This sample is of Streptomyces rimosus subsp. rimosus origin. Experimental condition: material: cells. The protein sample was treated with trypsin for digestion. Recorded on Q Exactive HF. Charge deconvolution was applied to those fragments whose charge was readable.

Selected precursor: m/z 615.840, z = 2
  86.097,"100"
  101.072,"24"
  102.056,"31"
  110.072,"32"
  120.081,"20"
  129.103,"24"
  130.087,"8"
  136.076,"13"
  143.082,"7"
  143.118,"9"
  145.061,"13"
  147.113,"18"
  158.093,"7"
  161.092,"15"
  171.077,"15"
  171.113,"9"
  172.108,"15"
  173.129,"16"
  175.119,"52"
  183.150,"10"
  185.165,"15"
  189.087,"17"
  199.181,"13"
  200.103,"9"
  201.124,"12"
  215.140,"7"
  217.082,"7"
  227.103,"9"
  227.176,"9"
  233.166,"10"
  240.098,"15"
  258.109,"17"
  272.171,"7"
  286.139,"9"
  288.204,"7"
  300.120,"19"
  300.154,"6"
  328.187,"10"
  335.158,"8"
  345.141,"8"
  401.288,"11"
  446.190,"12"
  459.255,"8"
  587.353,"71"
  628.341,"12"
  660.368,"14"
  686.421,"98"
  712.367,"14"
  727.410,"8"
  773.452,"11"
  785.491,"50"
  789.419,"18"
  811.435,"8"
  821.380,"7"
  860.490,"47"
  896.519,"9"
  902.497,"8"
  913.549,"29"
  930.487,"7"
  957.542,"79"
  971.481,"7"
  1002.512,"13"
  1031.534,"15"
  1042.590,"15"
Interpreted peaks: 175.119: y1 +R | 288.204: y2 +L | 401.288: y3 +I | 587.353: y5 +GE | 686.421: y6 +V | 785.491: y7 +V | 913.549: y8 +Q | 1042.590: y9 +E | 189.087: b2 +TS | 446.190: b4 +EQ | 158.093: y1-NH3 | 896.519: y8-NH3 | 171.077: b2-H2O | 300.120: b3-H2O | 161.092: a2 | 199.181: internal IL-CO | 217.082: internal SE | 227.176: internal IL | 240.098: internal EQ-H2O | 258.109: internal EQ | 286.139: internal VGE | 300.154: internal GEI | 345.141: internal SEQ | 86.097: imm L/I | 101.072: imm Q | 102.056: imm E
Suggested sequence: TSEQVVGEILR (0.99)
Modified residues: none
Elemental formula: C52H91N15O19
Calculated mass: 1229.6616 Da
Organism: Streptomyces rimosus
Observed mass: 1229.665 Da
Order taken from the database: T1-S2, G7-E8